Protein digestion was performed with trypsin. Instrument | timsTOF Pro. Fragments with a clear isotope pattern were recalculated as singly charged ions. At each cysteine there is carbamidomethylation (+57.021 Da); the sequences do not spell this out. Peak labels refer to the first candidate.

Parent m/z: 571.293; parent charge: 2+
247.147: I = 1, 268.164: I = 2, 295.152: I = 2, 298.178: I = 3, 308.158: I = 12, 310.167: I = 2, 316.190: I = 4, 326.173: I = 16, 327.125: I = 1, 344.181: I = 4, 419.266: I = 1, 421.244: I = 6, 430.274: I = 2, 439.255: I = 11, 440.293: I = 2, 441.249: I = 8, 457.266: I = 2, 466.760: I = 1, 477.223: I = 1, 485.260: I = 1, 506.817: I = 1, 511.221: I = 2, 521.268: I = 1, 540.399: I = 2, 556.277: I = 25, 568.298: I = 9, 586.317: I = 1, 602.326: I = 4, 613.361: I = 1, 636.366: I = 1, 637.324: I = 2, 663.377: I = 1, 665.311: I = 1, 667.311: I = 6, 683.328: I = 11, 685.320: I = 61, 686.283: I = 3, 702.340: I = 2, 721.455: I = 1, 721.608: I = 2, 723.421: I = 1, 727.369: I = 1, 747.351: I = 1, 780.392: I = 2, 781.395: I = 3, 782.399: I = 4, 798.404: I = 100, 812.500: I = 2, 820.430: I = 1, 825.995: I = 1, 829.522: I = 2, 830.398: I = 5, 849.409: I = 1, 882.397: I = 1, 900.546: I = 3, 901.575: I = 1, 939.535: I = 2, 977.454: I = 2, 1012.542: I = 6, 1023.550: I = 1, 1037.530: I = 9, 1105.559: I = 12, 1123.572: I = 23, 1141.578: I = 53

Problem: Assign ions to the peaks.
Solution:
y3	441.249
y4	556.277
y5	685.320
y6	798.404
y7	1012.542
b2	344.181
b3	457.266
y5-H2O	667.311
y6-H2O	780.392
b2-H2O	326.173
b3-H2O	439.255
b4-H2O	568.298
b5-H2O	683.328
b6-H2O	830.398
b7-H2O	977.454
a2	316.190
prec	1141.578

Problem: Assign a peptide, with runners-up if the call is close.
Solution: EK(+86.04)LEDFFK (good)